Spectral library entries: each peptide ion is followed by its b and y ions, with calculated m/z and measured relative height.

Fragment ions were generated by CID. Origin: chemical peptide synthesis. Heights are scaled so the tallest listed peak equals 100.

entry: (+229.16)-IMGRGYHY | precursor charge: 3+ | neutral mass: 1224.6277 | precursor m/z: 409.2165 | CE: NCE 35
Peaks
182.0812: I = 14 y1
319.1401: I = 2 y2
343.2543: I = 3 b1
344.2123: I = 3 b4^2
348.1666: I = 1 y5^2
372.7230: I = 3 b5^2
454.2547: I = 40 b6^2
474.2948: I = 1 b2
522.7842: I = 100 b7^2
531.3162: I = 17 b3
539.2249: I = 1 y4

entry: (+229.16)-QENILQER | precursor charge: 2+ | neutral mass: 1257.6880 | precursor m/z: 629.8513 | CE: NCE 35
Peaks
304.1616: I = 5 y2
358.2288: I = 31 b1
432.2201: I = 10 y3
487.2714: I = 46 b2
545.3042: I = 21 y4
601.3143: I = 58 b3
658.3882: I = 13 y5
714.3984: I = 100 b4
772.4312: I = 57 y6
827.4824: I = 87 b5
901.4738: I = 44 y7
955.5410: I = 48 b6
1084.5836: I = 63 b7

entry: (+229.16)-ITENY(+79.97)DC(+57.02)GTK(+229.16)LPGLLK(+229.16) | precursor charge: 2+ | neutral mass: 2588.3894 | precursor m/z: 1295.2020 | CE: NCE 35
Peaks
376.2757: I = 10 y1
444.3019: I = 3 b2
489.3598: I = 14 y2
573.3445: I = 22 b3
602.4438: I = 6 y3
659.4653: I = 9 y4
687.3875: I = 6 b4
692.9683: I = 1 y9^2
756.5181: I = 100 y5
772.9836: I = 14 y10^2
830.4970: I = 1 y11^2
869.6022: I = 20 y6
917.4465: I = 6 b11^2
930.4171: I = 9 b5
965.9730: I = 13 b12^2
994.4836: I = 1 b13^2
1009.0333: I = 4 y13^2
1045.4441: I = 57 b6
1051.0258: I = 33 b14^2
1073.5546: I = 4 y14^2
1107.5677: I = 38 b15^2
1124.0785: I = 8 y15^2
1205.4747: I = 4 b7
1226.8601: I = 6 y7
1262.4962: I = 8 b8
1327.9077: I = 2 y8
1384.9292: I = 6 y9
1544.9598: I = 29 y10
1659.9868: I = 3 y11
1720.8018: I = 5 b10
1833.8859: I = 25 b11
1930.9386: I = 1 b12
1987.9601: I = 2 b13

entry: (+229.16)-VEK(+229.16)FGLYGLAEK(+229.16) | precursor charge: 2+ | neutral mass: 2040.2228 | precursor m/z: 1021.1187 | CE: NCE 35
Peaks
329.2386: I = 9 b1
376.2757: I = 62 y1
458.2812: I = 23 b2
505.3183: I = 31 y2
566.8602: I = 2 b6^2
576.3555: I = 51 y3
648.3918: I = 15 b7^2
676.9026: I = 28 b8^2
689.4395: I = 18 y4
733.4446: I = 24 b9^2
746.4610: I = 83 y5
768.9631: I = 22 b10^2
792.4817: I = 100 y10^2
815.5391: I = 66 b3
833.4844: I = 39 b11^2
857.0030: I = 65 y11^2
909.5243: I = 76 y6
962.6075: I = 76 b4
1079.6299: I = 81 y8
1132.7130: I = 67 b6
1226.6982: I = 71 y9
1295.7764: I = 58 b7
1352.7979: I = 33 b8
1465.8820: I = 49 b9
1536.9191: I = 37 b10
1583.9562: I = 25 y10
1665.9617: I = 58 b11
1712.9988: I = 22 y11

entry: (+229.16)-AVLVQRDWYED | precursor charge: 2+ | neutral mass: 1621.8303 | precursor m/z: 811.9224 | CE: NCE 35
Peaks
301.2073: I = 18 b1
400.2757: I = 18 b2
426.1507: I = 8 y3
442.1827: I = 1 y6^2
448.7976: I = 9 b6^2
506.2120: I = 75 y7^2
513.3598: I = 35 b3
599.3507: I = 21 b8^2
612.4282: I = 24 b4
661.8224: I = 10 y10^2
680.8824: I = 60 b9^2
727.2570: I = 6 y5
740.4868: I = 20 b5
745.4037: I = 100 b10^2
883.3581: I = 6 y6
896.5879: I = 4 b6
1011.6149: I = 18 b7
1110.4851: I = 15 y8
1197.6942: I = 6 b8
1223.5691: I = 22 y9
1322.6376: I = 16 y10
1360.7574: I = 4 b9

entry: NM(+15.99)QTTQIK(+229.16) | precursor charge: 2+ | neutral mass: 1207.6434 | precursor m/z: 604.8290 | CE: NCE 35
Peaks
262.0856: I = 14 b2
359.7367: I = 2 y4^2
376.2757: I = 100 y1
390.1442: I = 8 b3
410.2605: I = 1 y5^2
474.2898: I = 28 y6^2
489.3598: I = 72 y2
491.1919: I = 20 b4
547.8075: I = 12 y7^2
592.2396: I = 6 b5
617.4184: I = 28 y3
718.4661: I = 30 y4
720.2981: I = 17 b6
819.5137: I = 23 y5
833.3822: I = 31 b7
947.5723: I = 47 y6

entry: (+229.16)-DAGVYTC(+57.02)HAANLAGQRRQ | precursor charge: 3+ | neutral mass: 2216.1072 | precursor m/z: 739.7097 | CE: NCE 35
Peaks
230.1430: I = 7 y3^2
303.1775: I = 4 y2
345.1971: I = 24 b1
416.2343: I = 4 b2
473.2557: I = 9 b3
507.2836: I = 4 y9^2
542.8021: I = 2 y10^2
567.2660: I = 38 b8^2
572.3242: I = 31 b4
587.3372: I = 7 y4
602.7845: I = 47 b9^2
611.3316: I = 11 y11^2
638.3031: I = 24 b10^2
644.3587: I = 7 y5
691.3469: I = 47 y12^2
695.3246: I = 47 b11^2
715.3958: I = 18 y6
751.8666: I = 16 b12^2
787.3851: I = 16 b13^2
815.8959: I = 11 b14^2
823.4024: I = 20 y14^2
828.4799: I = 9 y7
836.4351: I = 16 b6
872.9366: I = 9 y15^2
879.9252: I = 9 b15^2
901.4474: I = 24 y16^2
936.9659: I = 100 y17^2
942.5228: I = 4 y8
957.9757: I = 13 b16^2
996.4658: I = 53 b7
1013.5599: I = 7 y9
1036.0262: I = 7 b17^2
1133.5247: I = 4 b8
1204.5618: I = 4 b9

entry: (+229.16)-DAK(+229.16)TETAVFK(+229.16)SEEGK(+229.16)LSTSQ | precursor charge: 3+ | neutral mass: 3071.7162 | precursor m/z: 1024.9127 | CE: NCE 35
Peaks
345.1971: I = 31 b1
416.2343: I = 8 b2
502.2949: I = 8 b5^2
552.8187: I = 8 b6^2
588.3373: I = 15 b7^2
637.8715: I = 15 b8^2
711.4056: I = 8 b9^2
773.4922: I = 15 b3
826.4670: I = 23 y11^2
874.5399: I = 15 b4
890.0346: I = 58 b10^2
892.5301: I = 19 y6
900.0012: I = 42 y12^2
933.5506: I = 27 b11^2
949.5516: I = 92 y7
985.0540: I = 27 y14^2
998.0719: I = 85 b12^2
1003.5825: I = 96 b5
1035.5778: I = 12 y15^2
1062.5933: I = 100 b13^2
1078.5941: I = 31 y8
1091.1040: I = 12 b14^2
1100.0991: I = 8 y16^2
1104.6301: I = 12 b6
1150.6229: I = 19 y17^2
1175.6672: I = 19 b7
1207.6367: I = 15 y9
1269.7329: I = 15 b15^2
1274.7356: I = 23 b8
1294.6688: I = 42 y10
1326.2749: I = 8 b16^2
1329.2518: I = 12 y18^2
1364.7704: I = 38 y19^2
1369.7909: I = 4 b17^2
1420.3148: I = 4 b18^2
1421.8041: I = 31 b9
1463.8308: I = 4 b19^2
1651.9266: I = 8 y11
1798.9951: I = 8 y12